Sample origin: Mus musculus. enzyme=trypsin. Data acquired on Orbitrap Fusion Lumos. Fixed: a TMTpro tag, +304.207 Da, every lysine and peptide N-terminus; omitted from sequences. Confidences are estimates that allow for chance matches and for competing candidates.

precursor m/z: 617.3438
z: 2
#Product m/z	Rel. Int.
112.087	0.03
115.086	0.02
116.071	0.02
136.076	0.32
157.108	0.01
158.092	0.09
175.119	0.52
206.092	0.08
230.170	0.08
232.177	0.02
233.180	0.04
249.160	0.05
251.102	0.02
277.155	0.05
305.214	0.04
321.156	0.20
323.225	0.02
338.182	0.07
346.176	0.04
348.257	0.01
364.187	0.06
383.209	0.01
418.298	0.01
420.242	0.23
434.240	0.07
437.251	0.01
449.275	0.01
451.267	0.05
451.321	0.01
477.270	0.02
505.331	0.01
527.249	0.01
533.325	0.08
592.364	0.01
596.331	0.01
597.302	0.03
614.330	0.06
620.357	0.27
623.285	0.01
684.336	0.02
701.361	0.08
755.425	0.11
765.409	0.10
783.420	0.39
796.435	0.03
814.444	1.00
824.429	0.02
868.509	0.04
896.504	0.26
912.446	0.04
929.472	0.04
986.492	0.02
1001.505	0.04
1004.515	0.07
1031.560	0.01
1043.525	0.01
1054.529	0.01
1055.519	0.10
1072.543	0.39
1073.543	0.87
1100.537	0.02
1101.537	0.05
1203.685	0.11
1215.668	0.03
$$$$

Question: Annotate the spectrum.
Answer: {"y1 +R": 175.119, "y2 +Y": 338.182, "y3 +L": 451.267, "y4 +Y": 614.330, "y5 +S": 701.361, "y6 +I": 814.444, "b1 +D": 420.242, "b2 +I": 533.325, "b3 +S": 620.357, "b4 +Y": 783.420, "b5 +L": 896.504, "y1-H2O": 157.108, "y1-NH3": 158.092, "y2-NH3": 321.156, "y3-NH3": 434.240, "y4-NH3": 597.302, "y5-NH3": 684.336, "y6-H2O": 796.435, "b4-H2O": 765.409, "a2": 505.331, "a3": 592.364, "a4": 755.425, "a5": 868.509, "int YL-CO": 249.160, "int SY": 251.102, "int YL": 277.155, "int ISY-H2O": 346.176, "int ISY": 364.187, "int ISYL": 477.270, "int SYLY": 527.249, "Imm-R-NH3": 112.087, "Imm-Y": 136.076, "intact tag": 305.214}

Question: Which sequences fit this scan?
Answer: DISYLYR, confident

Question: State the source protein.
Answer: Folate receptor alpha (Folr1, P35846), residues 75 to 81.

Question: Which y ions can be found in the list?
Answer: y1, y2, y3, y4, y5 and y6.

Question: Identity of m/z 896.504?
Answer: Peak at m/z 896.504, assigned b5: the first 5 residues (DISYL), charge 1+.